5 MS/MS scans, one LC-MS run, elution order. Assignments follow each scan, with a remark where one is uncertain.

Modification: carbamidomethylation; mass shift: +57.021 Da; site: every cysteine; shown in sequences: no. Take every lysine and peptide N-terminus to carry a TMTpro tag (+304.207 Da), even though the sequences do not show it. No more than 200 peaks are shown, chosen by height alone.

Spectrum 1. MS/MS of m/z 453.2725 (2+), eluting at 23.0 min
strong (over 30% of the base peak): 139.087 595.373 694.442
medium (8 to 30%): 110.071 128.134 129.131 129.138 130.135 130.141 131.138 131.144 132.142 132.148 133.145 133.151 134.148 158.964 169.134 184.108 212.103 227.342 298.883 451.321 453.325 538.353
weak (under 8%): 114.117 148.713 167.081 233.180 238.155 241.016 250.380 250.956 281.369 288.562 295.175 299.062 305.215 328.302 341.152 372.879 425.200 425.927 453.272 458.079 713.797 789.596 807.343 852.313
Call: none found
Neutral mass: 904.530 Da

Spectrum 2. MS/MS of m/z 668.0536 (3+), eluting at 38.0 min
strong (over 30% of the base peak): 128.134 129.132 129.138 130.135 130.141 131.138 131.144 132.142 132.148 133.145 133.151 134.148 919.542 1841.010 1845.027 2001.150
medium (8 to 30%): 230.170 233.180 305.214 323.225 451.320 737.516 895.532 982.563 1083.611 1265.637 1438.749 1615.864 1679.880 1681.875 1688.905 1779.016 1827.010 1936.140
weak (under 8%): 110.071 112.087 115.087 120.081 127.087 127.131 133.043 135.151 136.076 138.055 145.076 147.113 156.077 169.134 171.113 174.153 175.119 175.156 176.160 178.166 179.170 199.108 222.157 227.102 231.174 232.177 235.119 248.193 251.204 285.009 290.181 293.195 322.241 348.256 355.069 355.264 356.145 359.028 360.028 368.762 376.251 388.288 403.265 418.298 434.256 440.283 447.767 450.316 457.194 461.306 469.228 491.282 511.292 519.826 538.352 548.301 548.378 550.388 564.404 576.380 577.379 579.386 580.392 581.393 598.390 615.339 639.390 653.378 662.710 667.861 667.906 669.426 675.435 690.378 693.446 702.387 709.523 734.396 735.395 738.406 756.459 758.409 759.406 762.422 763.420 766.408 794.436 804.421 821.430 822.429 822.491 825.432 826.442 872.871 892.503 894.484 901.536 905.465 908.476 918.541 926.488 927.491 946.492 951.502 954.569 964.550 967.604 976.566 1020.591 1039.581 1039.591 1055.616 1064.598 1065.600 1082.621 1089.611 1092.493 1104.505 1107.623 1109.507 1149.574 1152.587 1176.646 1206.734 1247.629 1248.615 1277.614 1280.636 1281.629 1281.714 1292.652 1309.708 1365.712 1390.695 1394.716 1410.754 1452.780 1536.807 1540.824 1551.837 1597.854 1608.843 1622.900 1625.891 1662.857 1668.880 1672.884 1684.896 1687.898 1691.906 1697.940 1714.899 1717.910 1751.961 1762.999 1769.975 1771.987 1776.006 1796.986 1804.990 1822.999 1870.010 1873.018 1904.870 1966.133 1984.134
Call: TARFSLAEEEIK, 70%
Neutral mass: 2001.139 Da
Peak annotations: R-NH3 immonium = 112.087; F immonium = 120.081; tag reporter = 127.131; tag reporter = 128.134; tag reporter = 129.132; tag reporter = 129.138; tag reporter = 130.135; tag reporter = 130.141; tag reporter = 131.138; tag reporter = 131.144; tag reporter = 132.142; tag reporter = 132.148; tag reporter = 133.145; tag reporter = 133.151; tag reporter = 134.148; tag reporter = 135.151; intact tag = 305.214; b5(2+) = 434.256; y1 = 451.320; y2 = 564.404; y3-H2O = 675.435; y3 = 693.446; y4 = 822.491; a9 = 1281.714; b9 = 1309.708; a10 = 1410.754; b10 = 1438.749; b11 = 1551.837

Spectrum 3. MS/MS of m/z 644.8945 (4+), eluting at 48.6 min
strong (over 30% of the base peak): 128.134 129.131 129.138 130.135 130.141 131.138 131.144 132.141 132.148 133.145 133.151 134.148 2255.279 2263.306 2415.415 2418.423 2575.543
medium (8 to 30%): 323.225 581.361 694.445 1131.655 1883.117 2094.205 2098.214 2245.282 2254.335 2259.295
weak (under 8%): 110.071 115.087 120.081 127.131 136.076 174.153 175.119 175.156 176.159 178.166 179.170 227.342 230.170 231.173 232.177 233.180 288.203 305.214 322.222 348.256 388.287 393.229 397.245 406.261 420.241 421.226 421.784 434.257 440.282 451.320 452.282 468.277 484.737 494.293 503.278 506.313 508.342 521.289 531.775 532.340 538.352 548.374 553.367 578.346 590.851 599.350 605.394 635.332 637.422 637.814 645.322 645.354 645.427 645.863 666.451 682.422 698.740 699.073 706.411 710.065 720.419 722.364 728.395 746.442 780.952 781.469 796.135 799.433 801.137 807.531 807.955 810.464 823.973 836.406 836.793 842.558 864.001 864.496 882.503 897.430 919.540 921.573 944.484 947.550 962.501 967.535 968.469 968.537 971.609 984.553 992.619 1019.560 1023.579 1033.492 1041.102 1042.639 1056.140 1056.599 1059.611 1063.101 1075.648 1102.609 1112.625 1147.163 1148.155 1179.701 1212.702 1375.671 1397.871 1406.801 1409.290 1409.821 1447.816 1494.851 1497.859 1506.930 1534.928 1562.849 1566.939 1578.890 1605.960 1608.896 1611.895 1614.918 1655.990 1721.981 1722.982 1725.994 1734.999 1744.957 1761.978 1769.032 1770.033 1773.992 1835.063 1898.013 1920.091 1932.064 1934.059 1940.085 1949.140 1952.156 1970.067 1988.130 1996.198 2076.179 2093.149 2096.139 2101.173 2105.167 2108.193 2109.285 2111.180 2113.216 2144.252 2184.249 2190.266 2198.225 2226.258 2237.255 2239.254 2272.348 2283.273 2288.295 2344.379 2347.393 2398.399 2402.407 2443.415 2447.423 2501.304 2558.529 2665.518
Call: no confident match
Neutral mass: 2575.549 Da

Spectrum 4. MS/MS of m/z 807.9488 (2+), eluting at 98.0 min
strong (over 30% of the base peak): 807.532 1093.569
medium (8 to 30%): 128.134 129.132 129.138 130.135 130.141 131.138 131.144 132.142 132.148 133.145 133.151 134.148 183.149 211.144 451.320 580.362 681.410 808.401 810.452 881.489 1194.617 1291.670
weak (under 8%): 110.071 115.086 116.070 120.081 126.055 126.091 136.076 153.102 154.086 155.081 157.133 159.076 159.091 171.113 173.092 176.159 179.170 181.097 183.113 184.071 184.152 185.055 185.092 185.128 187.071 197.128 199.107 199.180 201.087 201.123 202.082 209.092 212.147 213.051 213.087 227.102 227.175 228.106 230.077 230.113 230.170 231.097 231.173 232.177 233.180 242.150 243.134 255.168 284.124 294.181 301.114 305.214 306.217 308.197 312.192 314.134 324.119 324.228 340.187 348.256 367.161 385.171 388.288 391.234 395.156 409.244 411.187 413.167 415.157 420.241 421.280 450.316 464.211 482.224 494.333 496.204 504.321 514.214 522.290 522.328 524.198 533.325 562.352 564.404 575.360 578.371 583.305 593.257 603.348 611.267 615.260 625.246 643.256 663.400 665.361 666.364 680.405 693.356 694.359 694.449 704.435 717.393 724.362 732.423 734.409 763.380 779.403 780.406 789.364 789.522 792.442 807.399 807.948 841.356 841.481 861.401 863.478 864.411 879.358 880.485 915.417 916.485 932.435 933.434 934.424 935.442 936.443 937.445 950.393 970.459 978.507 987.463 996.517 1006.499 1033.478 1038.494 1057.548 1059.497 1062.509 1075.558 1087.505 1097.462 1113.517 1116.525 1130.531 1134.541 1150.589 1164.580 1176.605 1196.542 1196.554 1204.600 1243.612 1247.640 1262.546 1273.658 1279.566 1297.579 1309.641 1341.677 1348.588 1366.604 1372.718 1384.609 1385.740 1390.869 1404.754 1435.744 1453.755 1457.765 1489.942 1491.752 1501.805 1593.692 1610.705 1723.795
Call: no confident match
Neutral mass: 1613.883 Da

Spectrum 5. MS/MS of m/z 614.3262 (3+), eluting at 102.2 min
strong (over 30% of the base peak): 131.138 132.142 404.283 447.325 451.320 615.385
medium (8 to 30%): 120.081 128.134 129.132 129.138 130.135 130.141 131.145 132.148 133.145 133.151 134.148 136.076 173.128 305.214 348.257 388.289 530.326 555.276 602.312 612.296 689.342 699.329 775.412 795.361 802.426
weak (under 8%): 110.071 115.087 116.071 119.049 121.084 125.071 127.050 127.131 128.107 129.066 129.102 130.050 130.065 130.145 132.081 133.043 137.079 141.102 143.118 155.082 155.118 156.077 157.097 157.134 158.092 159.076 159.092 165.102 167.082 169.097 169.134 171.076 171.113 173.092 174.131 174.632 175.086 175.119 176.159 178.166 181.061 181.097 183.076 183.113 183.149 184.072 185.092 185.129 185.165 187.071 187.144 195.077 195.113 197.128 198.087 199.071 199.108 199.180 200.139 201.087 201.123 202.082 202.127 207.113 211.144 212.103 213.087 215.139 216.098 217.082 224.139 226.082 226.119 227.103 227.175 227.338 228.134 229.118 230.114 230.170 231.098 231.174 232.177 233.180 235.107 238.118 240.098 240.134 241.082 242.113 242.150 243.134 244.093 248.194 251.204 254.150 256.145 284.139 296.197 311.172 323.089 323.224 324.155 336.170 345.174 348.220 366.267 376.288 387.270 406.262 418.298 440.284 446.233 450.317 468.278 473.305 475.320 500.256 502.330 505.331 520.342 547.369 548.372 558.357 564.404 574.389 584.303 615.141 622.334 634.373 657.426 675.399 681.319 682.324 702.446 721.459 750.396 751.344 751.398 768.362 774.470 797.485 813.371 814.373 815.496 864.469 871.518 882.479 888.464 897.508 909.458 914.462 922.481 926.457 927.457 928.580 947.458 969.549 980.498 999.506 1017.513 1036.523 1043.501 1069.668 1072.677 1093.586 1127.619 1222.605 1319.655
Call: no peptide assigned
Neutral mass: 1839.957 Da

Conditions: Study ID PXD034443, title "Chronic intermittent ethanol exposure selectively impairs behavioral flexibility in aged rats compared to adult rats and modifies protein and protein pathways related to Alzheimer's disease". Species: Rattus norvegicus. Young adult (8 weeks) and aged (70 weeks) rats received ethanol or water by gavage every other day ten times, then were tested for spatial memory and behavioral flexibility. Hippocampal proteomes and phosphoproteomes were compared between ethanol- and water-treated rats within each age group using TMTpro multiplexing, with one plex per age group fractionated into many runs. Experimental condition: material: hippocampus; time: aged (70 weeks old at start); tmt mix: ethanol gavage and water gavage rats; fraction: 17. The peptides result from digestion with trypsin. Note that the instrument was Q Exactive HF.